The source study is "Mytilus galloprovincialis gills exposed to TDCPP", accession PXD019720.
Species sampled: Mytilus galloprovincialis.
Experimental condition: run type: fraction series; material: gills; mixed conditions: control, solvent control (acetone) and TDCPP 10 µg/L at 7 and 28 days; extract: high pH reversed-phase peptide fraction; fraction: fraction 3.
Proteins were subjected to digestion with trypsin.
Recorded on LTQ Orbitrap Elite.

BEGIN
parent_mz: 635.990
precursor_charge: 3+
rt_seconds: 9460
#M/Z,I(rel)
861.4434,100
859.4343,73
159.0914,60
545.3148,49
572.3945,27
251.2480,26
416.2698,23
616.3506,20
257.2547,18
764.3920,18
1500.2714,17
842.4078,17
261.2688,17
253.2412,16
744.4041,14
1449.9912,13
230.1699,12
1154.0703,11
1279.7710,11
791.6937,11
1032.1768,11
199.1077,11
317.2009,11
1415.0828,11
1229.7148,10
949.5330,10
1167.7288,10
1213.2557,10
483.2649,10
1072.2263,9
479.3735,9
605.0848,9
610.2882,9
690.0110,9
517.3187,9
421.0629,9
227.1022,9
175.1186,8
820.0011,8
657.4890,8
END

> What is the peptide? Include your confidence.
(+229.16)-SVEAQDWPEFEIAR (99%)

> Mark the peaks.
- imm. W, 159.0914
- y1+, 175.1186
- internal PE-CO, 199.1077
- internal PE, 227.1022
- whole tag, 230.1699
- b1+, 317.2009
- b2+, 416.2698
- a3+, 517.3187
- b3+, 545.3148
- b4+, 616.3506
- b5+, 744.4041
- y6+, 764.3920
- b6-NH3+, 842.4078
- b6+, 859.4343
- y7+, 861.4434